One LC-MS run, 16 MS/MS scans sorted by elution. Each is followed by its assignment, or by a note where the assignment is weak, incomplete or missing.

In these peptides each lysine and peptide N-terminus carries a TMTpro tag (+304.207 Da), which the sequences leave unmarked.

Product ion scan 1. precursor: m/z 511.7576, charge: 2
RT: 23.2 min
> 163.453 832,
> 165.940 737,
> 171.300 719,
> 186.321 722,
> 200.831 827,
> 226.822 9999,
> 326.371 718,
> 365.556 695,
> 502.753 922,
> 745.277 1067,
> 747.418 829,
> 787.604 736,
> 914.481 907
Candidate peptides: unknown

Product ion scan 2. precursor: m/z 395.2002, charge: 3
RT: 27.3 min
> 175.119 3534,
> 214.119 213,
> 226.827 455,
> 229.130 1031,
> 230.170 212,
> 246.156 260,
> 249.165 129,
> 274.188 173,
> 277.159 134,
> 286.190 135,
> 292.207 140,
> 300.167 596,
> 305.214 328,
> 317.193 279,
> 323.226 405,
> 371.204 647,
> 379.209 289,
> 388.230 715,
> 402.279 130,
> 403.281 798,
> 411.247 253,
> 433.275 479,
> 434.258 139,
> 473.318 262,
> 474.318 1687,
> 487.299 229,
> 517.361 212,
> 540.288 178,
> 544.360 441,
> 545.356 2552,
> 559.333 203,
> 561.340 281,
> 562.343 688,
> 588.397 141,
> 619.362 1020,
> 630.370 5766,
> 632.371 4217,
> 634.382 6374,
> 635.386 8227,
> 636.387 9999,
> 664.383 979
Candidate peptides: unidentified

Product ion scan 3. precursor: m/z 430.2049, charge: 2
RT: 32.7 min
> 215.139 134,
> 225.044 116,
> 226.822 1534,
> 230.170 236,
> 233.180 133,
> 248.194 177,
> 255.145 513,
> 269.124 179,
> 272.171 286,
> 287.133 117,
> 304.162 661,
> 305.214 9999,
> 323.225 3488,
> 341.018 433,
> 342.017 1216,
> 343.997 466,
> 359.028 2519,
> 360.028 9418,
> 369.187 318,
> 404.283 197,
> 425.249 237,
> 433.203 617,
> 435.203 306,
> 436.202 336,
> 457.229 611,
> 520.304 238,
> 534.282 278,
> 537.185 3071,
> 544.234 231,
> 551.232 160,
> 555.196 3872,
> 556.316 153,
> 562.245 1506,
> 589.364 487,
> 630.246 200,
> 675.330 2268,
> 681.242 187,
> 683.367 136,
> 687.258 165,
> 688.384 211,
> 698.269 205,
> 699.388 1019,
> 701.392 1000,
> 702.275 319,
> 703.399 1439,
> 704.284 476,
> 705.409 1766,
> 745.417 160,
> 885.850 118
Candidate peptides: unidentified

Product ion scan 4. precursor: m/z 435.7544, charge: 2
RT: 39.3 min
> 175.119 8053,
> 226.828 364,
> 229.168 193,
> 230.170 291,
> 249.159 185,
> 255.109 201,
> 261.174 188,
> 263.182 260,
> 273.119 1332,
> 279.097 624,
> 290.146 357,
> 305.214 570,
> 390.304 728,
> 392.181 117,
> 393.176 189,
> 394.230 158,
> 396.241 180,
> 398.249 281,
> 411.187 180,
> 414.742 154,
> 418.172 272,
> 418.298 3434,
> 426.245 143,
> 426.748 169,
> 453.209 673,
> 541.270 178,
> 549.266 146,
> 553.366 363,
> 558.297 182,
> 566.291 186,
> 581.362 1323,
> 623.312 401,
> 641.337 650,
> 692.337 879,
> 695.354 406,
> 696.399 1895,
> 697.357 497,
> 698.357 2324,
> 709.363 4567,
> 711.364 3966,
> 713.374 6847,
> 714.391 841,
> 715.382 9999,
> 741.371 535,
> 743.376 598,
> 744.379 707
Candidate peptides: no confident match

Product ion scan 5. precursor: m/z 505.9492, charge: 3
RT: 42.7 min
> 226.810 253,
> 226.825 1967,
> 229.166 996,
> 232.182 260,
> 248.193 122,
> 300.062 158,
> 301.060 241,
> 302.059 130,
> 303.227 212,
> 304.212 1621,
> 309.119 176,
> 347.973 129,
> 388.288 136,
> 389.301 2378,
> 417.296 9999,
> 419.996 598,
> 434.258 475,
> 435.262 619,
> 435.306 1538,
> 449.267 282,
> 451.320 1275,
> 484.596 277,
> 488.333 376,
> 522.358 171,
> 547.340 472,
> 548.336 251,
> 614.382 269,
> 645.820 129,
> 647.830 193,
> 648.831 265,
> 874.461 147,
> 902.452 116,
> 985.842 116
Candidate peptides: unassigned

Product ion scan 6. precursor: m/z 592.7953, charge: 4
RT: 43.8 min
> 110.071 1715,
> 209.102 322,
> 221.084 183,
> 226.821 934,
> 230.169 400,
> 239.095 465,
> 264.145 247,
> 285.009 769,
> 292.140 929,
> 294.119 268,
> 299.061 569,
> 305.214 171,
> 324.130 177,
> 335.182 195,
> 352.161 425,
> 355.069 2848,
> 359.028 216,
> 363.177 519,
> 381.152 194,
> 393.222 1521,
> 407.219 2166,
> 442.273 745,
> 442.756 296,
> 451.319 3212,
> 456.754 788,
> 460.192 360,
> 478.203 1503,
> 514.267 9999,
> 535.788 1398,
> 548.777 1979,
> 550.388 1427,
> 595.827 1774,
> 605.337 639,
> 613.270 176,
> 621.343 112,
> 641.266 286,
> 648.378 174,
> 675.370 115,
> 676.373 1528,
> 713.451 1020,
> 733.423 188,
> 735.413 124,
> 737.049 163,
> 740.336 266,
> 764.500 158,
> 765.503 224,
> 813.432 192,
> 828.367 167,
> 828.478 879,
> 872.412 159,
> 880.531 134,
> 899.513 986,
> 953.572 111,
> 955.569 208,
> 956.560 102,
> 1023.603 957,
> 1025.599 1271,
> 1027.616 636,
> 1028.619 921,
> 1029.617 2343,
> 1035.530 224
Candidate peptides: unassigned

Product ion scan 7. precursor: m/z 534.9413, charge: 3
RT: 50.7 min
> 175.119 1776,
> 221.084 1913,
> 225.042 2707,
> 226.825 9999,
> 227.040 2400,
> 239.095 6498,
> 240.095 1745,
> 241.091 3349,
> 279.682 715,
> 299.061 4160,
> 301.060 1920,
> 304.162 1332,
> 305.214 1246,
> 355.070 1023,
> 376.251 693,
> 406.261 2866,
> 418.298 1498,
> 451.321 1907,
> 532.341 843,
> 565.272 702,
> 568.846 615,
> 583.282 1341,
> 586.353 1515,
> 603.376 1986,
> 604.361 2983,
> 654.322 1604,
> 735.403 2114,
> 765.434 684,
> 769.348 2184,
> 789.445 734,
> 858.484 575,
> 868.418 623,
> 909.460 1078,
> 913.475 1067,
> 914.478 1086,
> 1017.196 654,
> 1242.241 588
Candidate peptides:
1. TPTMVDAGTSYR (confidence 0.98)
Marked peaks:
m/z 175.12: y(1)+
m/z 583.28: y(5)+
m/z 654.32: y(6)+
m/z 769.35: y(7)+
m/z 868.42: y(8)+
m/z 406.26: b(1)+
m/z 604.36: b(3)+
m/z 735.40: b(4)+
m/z 565.27: y(5)-H2O+
m/z 586.35: b(3)-H2O+
m/z 305.21: intact tag

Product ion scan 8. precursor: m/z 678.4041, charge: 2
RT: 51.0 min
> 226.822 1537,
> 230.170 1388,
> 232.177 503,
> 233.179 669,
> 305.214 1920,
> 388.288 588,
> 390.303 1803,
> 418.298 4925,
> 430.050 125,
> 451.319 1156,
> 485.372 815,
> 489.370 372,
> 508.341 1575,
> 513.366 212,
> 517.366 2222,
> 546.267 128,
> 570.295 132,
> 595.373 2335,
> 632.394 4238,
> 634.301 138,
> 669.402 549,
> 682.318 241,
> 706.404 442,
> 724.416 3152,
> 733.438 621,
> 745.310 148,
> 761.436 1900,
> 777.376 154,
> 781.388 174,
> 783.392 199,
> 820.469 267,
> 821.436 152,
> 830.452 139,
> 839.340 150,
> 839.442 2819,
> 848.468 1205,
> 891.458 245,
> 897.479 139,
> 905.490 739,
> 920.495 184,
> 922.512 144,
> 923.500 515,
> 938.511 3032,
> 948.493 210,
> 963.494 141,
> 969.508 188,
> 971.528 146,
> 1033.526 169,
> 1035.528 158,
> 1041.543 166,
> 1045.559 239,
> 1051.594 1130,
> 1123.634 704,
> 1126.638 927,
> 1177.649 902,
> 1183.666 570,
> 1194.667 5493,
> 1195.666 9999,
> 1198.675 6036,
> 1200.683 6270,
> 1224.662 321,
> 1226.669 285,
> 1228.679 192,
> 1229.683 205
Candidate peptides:
1. LVDESGK (confidence 0.90)
Marked peaks:
m/z 451.32: y(1)+
m/z 508.34: y(2)+
m/z 595.37: y(3)+
m/z 724.42: y(4)+
m/z 839.44: y(5)+
m/z 938.51: y(6)+
m/z 418.30: b(1)+
m/z 517.37: b(2)+
m/z 632.39: b(3)+
m/z 761.44: b(4)+
m/z 848.47: b(5)+
m/z 905.49: b(6)+
m/z 706.40: y(4)-H2O+
m/z 821.44: y(5)-H2O+
m/z 920.50: y(6)-H2O+
m/z 830.45: b(5)-H2O+
m/z 390.30: a(1)+
m/z 489.37: a(2)+
m/z 733.44: a(4)+
m/z 820.47: a(5)+
m/z 669.40: p-H2O++
m/z 305.21: intact tag

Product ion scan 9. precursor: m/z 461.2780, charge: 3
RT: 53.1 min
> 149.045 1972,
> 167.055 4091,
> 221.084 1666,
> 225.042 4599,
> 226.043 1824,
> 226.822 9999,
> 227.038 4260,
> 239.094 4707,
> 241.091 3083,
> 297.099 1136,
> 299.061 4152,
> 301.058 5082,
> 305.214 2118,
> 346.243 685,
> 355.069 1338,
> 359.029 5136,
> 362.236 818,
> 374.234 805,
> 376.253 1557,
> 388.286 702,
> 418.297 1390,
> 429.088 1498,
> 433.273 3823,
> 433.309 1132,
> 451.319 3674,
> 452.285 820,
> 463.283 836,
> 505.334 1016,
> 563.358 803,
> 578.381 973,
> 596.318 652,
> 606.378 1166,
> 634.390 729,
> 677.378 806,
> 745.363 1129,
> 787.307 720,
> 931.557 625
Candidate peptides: unassigned

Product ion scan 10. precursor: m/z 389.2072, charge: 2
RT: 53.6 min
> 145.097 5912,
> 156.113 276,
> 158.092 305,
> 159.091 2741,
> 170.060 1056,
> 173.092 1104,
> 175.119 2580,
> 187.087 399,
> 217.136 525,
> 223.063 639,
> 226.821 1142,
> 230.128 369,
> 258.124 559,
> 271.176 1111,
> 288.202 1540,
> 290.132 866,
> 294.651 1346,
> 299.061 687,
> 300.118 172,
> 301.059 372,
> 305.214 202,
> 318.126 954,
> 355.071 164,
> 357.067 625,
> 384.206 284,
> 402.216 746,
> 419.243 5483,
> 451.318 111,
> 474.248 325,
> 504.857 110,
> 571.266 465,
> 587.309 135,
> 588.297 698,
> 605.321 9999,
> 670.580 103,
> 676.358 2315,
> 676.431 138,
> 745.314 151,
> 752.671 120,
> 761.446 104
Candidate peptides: none found

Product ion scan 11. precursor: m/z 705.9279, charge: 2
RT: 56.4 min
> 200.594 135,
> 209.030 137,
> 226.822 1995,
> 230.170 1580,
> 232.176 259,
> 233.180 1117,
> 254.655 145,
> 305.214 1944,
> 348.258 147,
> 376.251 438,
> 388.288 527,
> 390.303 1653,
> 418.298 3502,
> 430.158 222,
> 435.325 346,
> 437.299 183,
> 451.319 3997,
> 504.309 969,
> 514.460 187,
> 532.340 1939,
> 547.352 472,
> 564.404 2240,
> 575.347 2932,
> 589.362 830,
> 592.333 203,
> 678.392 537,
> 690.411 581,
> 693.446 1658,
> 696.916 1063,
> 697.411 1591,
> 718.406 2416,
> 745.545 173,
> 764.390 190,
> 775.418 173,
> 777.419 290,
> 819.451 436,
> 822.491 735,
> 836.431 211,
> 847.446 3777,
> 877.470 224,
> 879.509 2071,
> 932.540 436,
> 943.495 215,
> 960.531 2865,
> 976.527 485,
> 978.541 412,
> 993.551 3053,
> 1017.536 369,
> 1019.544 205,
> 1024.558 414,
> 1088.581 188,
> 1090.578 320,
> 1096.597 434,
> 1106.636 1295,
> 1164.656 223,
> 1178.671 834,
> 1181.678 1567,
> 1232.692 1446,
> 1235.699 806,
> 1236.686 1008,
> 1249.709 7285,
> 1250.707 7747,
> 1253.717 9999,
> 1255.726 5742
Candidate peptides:
1. LNGEELK (confidence 0.95)
Marked peaks:
m/z 451.32: y(1)+
m/z 564.40: y(2)+
m/z 693.45: y(3)+
m/z 822.49: y(4)+
m/z 879.51: y(5)+
m/z 993.55: y(6)+
m/z 418.30: b(1)+
m/z 532.34: b(2)+
m/z 589.36: b(3)+
m/z 718.41: b(4)+
m/z 847.45: b(5)+
m/z 960.53: b(6)+
m/z 976.53: y(6)-NH3+
m/z 390.30: a(1)+
m/z 690.41: a(4)+
m/z 819.45: a(5)+
m/z 932.54: a(6)+
m/z 696.92: p-H2O++
m/z 697.41: p-NH3++
m/z 430.16: internal NGEE
m/z 305.21: intact tag

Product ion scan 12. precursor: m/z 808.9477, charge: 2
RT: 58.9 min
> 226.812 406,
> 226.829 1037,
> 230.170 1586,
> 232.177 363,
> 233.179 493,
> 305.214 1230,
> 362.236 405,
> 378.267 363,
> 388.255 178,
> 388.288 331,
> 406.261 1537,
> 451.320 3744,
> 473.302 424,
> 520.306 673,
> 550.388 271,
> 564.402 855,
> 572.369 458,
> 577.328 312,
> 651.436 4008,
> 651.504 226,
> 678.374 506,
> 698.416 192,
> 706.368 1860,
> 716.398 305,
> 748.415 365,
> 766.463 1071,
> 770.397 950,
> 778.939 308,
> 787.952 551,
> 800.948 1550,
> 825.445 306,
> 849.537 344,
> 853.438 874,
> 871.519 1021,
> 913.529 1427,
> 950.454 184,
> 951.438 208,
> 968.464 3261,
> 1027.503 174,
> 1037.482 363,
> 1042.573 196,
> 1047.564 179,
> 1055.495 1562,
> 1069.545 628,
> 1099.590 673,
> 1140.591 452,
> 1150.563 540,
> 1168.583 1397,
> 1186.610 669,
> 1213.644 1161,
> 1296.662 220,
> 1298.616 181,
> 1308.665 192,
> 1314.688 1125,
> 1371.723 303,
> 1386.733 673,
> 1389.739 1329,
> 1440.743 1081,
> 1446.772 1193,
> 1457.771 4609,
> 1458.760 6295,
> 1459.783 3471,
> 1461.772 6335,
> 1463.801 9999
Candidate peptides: no reliable match

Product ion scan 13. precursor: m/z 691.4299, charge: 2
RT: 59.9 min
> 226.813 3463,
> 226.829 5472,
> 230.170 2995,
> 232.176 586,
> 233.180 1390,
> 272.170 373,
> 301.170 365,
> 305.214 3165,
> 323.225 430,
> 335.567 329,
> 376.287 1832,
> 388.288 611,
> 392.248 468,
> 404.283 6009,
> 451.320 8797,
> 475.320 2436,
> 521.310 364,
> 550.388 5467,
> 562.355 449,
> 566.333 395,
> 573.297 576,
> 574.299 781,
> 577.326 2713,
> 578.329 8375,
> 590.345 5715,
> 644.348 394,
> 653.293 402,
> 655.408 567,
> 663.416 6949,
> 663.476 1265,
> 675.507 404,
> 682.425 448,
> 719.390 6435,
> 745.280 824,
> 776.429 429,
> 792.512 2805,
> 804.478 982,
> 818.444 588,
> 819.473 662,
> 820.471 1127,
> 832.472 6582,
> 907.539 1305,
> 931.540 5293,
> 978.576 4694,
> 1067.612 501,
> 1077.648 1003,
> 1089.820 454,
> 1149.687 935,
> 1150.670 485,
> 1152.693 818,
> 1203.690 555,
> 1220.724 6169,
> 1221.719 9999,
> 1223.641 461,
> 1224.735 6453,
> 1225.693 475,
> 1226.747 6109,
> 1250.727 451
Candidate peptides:
1. VADEIVK (confidence 0.90)
Marked peaks:
m/z 451.32: y(1)+
m/z 550.39: y(2)+
m/z 663.48: y(3)+
m/z 792.51: y(4)+
m/z 907.54: y(5)+
m/z 978.58: y(6)+
m/z 404.28: b(1)+
m/z 475.32: b(2)+
m/z 590.35: b(3)+
m/z 719.39: b(4)+
m/z 832.47: b(5)+
m/z 931.54: b(6)+
m/z 376.29: a(1)+
m/z 562.36: a(3)+
m/z 804.48: a(5)+
m/z 682.43: p-H2O++
m/z 305.21: intact tag

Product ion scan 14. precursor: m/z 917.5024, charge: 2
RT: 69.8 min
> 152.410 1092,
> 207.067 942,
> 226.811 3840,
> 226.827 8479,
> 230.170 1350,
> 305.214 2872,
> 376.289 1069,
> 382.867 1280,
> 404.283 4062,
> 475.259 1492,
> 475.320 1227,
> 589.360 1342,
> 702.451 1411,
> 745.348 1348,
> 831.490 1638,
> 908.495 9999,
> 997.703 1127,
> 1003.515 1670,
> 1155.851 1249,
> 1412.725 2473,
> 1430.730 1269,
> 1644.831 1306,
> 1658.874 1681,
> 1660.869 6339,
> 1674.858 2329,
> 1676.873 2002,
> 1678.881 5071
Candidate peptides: unassigned

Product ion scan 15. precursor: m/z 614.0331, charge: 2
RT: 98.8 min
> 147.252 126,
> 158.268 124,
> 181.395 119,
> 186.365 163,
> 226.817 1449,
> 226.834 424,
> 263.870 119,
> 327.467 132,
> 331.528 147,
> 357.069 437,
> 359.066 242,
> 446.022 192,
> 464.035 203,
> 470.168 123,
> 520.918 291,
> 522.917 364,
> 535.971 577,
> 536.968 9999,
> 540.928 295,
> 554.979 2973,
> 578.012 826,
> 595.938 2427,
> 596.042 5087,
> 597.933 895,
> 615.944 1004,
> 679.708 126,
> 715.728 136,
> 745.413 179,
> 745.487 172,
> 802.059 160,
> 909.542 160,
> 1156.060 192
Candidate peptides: unassigned

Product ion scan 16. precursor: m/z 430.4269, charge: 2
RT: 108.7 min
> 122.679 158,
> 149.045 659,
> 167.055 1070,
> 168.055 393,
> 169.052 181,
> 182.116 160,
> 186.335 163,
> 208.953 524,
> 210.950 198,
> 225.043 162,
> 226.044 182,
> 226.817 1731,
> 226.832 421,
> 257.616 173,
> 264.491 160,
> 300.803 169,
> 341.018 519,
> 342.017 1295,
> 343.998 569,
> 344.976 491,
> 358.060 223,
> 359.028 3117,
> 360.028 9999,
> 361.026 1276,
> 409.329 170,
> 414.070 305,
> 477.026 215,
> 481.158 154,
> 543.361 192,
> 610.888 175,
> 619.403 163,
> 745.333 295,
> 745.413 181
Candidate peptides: unassigned

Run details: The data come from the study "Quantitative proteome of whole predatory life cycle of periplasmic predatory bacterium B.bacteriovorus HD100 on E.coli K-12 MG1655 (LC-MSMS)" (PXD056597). Organism: Bdellovibrio bacteriovorus HD100. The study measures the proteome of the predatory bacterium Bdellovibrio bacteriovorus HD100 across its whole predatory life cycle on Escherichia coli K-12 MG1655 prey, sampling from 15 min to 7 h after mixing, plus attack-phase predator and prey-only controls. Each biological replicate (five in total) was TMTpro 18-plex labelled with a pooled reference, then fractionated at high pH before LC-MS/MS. Sample details: strain: HD100 and K-12 MG1655; material: cell pellet; genotype: wild type; medium: Ca/HEPES buffer. Protein cleavage by trypsin. The instrument used was Orbitrap Fusion Lumos.